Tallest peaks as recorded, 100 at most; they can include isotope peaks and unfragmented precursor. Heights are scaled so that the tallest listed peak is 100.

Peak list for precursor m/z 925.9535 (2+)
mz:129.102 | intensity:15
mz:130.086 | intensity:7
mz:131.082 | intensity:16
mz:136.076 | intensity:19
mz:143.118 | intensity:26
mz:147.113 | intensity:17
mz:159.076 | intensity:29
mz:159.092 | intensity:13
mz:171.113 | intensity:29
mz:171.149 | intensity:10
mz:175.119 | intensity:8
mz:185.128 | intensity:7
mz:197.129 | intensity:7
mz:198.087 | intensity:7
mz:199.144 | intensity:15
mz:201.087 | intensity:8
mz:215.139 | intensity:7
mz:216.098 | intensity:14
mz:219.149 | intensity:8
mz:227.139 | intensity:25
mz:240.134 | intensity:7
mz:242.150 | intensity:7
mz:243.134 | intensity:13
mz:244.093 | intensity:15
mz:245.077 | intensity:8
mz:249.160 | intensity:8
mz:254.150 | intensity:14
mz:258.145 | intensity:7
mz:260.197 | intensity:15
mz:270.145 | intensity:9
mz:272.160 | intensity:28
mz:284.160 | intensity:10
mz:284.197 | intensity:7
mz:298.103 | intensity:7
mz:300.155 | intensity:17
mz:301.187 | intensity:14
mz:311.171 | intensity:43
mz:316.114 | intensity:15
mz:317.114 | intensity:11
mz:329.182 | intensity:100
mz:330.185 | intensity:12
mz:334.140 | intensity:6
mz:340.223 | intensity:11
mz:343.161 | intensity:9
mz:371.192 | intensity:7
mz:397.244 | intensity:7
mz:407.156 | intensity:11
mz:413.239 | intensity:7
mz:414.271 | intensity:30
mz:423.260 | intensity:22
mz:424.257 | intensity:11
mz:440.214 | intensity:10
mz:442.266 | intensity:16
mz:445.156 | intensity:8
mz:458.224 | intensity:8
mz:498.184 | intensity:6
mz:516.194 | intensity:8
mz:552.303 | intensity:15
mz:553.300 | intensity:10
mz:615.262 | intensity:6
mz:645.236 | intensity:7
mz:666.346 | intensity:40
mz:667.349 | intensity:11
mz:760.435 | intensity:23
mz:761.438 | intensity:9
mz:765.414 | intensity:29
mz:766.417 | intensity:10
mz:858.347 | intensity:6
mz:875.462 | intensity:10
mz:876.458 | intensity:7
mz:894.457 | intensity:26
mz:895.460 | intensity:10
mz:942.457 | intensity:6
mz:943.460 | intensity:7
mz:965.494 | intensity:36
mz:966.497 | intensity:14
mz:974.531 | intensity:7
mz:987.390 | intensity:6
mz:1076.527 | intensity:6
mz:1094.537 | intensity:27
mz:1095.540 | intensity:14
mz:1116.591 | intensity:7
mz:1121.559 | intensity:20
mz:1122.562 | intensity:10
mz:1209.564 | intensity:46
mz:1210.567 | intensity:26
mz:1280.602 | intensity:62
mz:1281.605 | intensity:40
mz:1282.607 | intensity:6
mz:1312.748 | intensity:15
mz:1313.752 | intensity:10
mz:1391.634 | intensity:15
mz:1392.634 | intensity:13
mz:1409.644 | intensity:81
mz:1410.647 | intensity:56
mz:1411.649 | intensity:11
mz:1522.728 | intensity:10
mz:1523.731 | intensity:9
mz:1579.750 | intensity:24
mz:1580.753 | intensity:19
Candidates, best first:
#1 SALGIEADEAEVNEYLK | high, 99%
Modifications: none; Formula: C80H127N19O31; Monoisotopic mass: 1849.8945 Da; Mass error: -1.1 ppm; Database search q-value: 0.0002; Source protein: Trigger factor (tig, B5Y8Q5); Protein's organism: Coprothermobacter proteolyticus; Observed mass: 1849.892 Da
Annotation: 329.182 (b4); 1409.644 (y12); 1280.602 (y11); 1410.647 (y12 M+1); 1209.564 (y10); 311.171 (b4-H2O); 1281.605 (y11 M+1); 666.346 (y5); 965.494 (y8); 414.271 (a5); 171.113 (internal LG); 765.414 (y6); 159.076 (b2); 272.160 (b3); 1094.537 (y9); 143.118 (internal LG-CO); 1210.567 (y10 M+1); 894.457 (y7); 1579.750 (y14); 423.260 (y3); 1580.753 (y14 M+1); 136.076 (immonium Y); 147.113 (y1); 300.155 (internal GIE); 131.082 (a2); 442.266 (b5); 244.093 (internal NE); 129.102 (y1-H2O); 1391.634 (y12-H2O); 552.303 (y4); 316.114 (internal EAD); 260.197 (y2); 254.150 (b3-H2O); 966.497 (y8 M+1); 301.187 (a4); 216.098 (internal NE-CO); 1095.540 (y9 M+1); 1392.634 (y12-H2O M+1); 243.134 (internal IE); 330.185 (b4 M+1); 407.156 (internal NEY); 667.349 (y5 M+1); 1411.649 (y12 M+2); 424.257 (b5-H2O); 895.460 (y7 M+1); 766.417 (y6 M+1); 1522.728 (y13); 343.161 (internal EVN); 1523.731 (y13 M+1); 245.077 (internal DE); 445.156 (internal EADE); 201.087 (internal EA); 298.103 (internal EAD-H2O); 284.197 (internal LGI); 371.192 (internal GIEA); 215.139 (internal IE-CO); 242.150 (internal ALG); 413.239 (internal LGIE); 130.086 (y1-NH3); 185.128 (internal AL); 1282.607 (y11 M+2); 1076.527 (y9-H2O)

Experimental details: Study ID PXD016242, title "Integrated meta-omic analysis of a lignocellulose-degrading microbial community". Cleavage enzyme: trypsin. Fragmentation was carried out by HCD, with Q Exactive as the instrument.